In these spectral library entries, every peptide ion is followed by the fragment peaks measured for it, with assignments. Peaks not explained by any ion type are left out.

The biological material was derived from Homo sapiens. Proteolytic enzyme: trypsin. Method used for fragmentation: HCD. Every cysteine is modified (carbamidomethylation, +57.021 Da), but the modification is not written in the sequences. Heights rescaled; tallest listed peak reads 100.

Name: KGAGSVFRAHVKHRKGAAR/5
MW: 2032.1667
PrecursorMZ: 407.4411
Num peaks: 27
101.071 41 int(GA-CO)
110.072 24 immonium H
112.087 5 immonium R-NH3
120.081 8 b_3-H2O^2
129.066 22 int(GA)
169.097 4 b_2-NH3
175.119 14 y_1
240.134 5 b_3-NH3
308.525 4 y_8^3
329.708 4 y_6^2
341.549 8 y_9^3
374.216 5 y_4
389.725 5 y_7-NH3^2
398.239 44 y_7^2
404.035 11 precursor-NH3^5
404.235 16 precursor-NH3^5 13C
404.436 17 precursor-NH3^5 13C2
462.286 30 y_8^2
497.765 5 b_10-NH3^2
502.307 5 y_5
511.820 12 y_9^2
511.971 22 y_13^3
512.307 24 y_13^3 13C
544.996 12 y_14^3
574.005 22 y_15^3
593.012 100 y_16^3
615.866 4 y_11^2
Est. probability: 0.99

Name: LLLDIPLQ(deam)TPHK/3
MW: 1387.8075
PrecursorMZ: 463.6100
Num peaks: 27
129.102 17 y_1-H2O
130.086 10 y_1-NH3
147.112 15 y_1
183.149 17 int(IP-CO)
199.180 80 a_2
201.123 25 int(LD-CO)
211.144 11 int(IP)
227.175 33 b_2
229.118 27 int(LD)
235.119 24 int(PH)
266.161 8 y_2-H2O
284.172 14 y_2
342.202 33 int(LLD)
363.213 8 y_3-H2O
381.224 49 y_3
402.224 7 y_7-H2O^2
411.228 46 y_7^2
427.290 5 a_4
455.285 13 b_4
482.271 14 y_4
593.302 13 y_5-H2O
611.314 25 y_5
675.342 7 int(PLQ(deam)TPH)
724.396 23 y_6
803.439 11 y_7-H2O
821.450 100 y_7
1049.560 6 y_9
Est. probability: 0.99

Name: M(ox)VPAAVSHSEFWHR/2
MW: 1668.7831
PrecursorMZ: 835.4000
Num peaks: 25
120.081 5 immonium F
141.102 5 int(PA-CO)
169.097 15 int(PA)
175.119 36 y_1
219.116 62 a_2
225.098 6 int(SH)
240.134 33 int(PAA)
247.109 6 b_2
339.203 6 int(VPAA)
486.240 7 b_5
543.246 7 y_8^2
628.301 5 y_10^2
645.326 6 y_4
703.338 8 y_12-H2O^2
712.346 100 y_12^2
774.361 6 y_5
803.395 17 precursor-CH4SO^2
826.393 8 precursor-H2O^2
861.400 31 y_6
998.453 25 y_7
1085.489 69 y_8
1184.561 21 y_9
1255.598 8 y_10
1326.628 5 y_11
1423.686 63 y_12
Est. probability: 0.90